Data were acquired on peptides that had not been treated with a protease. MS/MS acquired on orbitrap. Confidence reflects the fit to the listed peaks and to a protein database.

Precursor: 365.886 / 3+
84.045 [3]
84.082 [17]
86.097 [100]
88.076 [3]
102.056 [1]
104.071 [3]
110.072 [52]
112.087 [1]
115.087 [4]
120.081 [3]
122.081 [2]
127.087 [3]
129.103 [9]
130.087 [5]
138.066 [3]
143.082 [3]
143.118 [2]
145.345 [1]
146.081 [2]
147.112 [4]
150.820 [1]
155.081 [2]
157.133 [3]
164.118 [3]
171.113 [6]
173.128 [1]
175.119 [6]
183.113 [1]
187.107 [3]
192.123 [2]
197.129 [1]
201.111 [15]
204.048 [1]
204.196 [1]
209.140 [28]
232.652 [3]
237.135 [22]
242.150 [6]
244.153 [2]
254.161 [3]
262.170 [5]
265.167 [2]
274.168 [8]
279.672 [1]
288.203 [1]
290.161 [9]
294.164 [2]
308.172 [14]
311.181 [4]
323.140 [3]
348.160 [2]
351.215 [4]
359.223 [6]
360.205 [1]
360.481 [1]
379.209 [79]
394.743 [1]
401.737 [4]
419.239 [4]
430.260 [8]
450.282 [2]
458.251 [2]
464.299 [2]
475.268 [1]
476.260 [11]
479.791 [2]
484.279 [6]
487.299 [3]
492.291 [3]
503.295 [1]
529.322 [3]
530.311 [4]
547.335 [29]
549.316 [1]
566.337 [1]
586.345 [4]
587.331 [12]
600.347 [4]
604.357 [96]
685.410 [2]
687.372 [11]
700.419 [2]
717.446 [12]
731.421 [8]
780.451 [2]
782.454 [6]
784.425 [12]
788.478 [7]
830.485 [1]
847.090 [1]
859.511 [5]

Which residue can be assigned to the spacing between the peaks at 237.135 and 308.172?
The difference is 71.037, which corresponds to alanine (A), residue mass 71.037.

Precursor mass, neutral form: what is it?
With 1.00728 as the proton mass, (m/z − 1.00728) × 3 = 1094.636 Da.

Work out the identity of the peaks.
84.082: immonium K-NH3, 86.097: immonium L/I, 110.072: immonium H, 112.087: immonium R-NH3, 115.087: int(AA-CO), 120.081: immonium F, 127.087: int(GP-CO), 129.103: y1-H2O, 130.087: y1-NH3, 143.082: int(AA), 143.118: int(VA-CO), 147.112: y1, 155.081: int(GP), 171.113: int(VA), 209.140: a2, 237.135: b2, 242.150: int(VAA), 254.161: int(PR), 274.168: y4++, 290.161: b3-H2O, 308.172: b3, 311.181: int(GPR), 351.215: a4, 359.223: y6++, 360.205: precursor-NH3+++, 379.209: b4, 394.743: y7++, 401.737: b8++, 430.260: y8++, 450.282: y3, 458.251: int(GPRF), 464.299: a5, 475.268: b9++, 479.791: y9++, 492.291: b5, 529.322: y4-H2O, 530.311: y4-NH3, 547.335: y4, 549.316: b6, 587.331: y5-NH3, 604.357: y5, 700.419: y6-NH3, 717.446: y6, 788.478: y7, 859.511: y8

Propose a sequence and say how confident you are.
HVAAIGPRFK
Confidence: 0.99
Competing matches: n/a